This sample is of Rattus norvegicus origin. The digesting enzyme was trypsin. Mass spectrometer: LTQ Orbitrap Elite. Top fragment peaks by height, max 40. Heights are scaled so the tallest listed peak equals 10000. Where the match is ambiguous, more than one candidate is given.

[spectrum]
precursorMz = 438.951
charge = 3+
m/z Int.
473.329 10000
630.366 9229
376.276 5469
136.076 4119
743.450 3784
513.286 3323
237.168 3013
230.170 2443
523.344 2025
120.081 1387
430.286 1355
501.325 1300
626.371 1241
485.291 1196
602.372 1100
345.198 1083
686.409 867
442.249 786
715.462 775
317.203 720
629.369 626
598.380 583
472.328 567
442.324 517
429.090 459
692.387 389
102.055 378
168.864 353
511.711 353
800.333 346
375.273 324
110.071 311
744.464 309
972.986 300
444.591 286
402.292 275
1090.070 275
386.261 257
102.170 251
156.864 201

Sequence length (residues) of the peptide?
Its length is 8 residues.

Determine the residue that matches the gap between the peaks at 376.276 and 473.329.
Difference 97.053, in line with proline (P) (residue mass 97.053).

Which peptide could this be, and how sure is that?
[+229.1629]-SIAELVPK[+229.1629] (0.99)

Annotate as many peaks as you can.
102.055 -> E immonium | 230.170 -> tag ion | 237.168 -> y2^2+ | 317.203 -> b1 | 376.276 -> y1 | 402.292 -> a2 | 430.286 -> b2 | 473.329 -> y2 | 501.325 -> b3 | 602.372 -> a4 | 630.366 -> b4 | 743.450 -> b5